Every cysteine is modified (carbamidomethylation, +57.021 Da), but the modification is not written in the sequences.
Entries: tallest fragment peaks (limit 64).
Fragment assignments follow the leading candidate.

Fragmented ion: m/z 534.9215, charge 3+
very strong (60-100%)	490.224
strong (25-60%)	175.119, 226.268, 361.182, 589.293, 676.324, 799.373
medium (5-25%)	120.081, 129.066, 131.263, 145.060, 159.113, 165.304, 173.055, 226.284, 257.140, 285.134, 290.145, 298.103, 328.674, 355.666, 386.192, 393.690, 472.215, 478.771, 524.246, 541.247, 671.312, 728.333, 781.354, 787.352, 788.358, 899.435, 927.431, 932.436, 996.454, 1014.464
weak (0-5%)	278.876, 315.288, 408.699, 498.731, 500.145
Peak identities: 175.119 is y1+, 290.145 is y2+, 361.182 is y3+, 490.224 is y4+, 589.293 is y5+, 676.324 is y6+, 932.436 is y9+, 173.055 is b2+, 524.246 is b5+, 671.312 is b6+, 728.333 is b7+, 799.373 is b8+, 927.431 is b9+, 1014.464 is b10+, 472.215 is y4-H2O+, 787.352 is y7-NH3+, 393.690 is y7-H2O++, 355.666 is b7-H2O++, 781.354 is b8-H2O+, 996.454 is b10-H2O+, 498.731 is b10-H2O++, 145.060 is a2+, 899.435 is a9+, 129.066 is internal GA, 257.140 is internal HF-CO, 285.134 is internal HF, 120.081 is imm(F), 788.358 is y7-NH3+ isotope
Candidate sequences:
1. N(+0.98)GTLHFGAQSVEADR [0.98]
Molecular formula: C67H103N21O25
Calculated monoisotopic mass: 1601.7434 Da
Precursor mass error: -0.5 ppm
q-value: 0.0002
Protein's organism: Chlamydomonas reinhardtii
Measured neutral mass: 1601.743 Da
Order not shown by the fragments: N1-G2, T3-H5

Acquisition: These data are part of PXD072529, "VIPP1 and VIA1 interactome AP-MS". Organisms in this study: Synechocystis sp. PCC 6803 and Chlamydomonas reinhardtii. Conditions of this sample: extract: co-immunoprecipitation eluate, in-gel trypsin digest. The proteins were cleaved with trypsin. The spectra were recorded with HCD fragmentation.